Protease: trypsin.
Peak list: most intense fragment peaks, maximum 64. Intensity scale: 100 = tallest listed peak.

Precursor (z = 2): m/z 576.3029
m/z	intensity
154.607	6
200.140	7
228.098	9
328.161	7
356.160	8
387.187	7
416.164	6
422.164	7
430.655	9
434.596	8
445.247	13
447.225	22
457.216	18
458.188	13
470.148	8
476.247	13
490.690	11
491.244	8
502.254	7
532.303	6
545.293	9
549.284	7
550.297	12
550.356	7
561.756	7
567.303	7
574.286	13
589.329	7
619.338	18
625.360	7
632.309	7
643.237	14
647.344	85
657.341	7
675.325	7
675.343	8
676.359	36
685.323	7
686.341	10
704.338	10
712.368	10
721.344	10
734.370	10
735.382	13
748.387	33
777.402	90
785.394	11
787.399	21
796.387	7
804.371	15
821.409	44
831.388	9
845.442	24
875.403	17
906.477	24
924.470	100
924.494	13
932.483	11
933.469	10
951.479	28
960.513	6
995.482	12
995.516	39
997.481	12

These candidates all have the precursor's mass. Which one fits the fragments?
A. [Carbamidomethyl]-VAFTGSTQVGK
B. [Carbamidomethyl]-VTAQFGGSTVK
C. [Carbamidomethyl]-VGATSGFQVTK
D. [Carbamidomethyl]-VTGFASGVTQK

Select A ([Carbamidomethyl]-VAFTGSTQVGK). Matched b and y ion counts: 8 for A, 1 for B, 1 for C and 3 for D.

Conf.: highly likely
Marked peaks: 924.470 (y9) | 777.402 (y8) | 995.516 (y10) | 676.359 (y7) | 906.477 (y9-H2O) | 619.338 (y6) | 476.247 (b4) | 721.344 (b7) | 831.388 (b8-H2O) | 567.303 (prec-H2O++) | 200.140 (a2) | 532.303 (y5)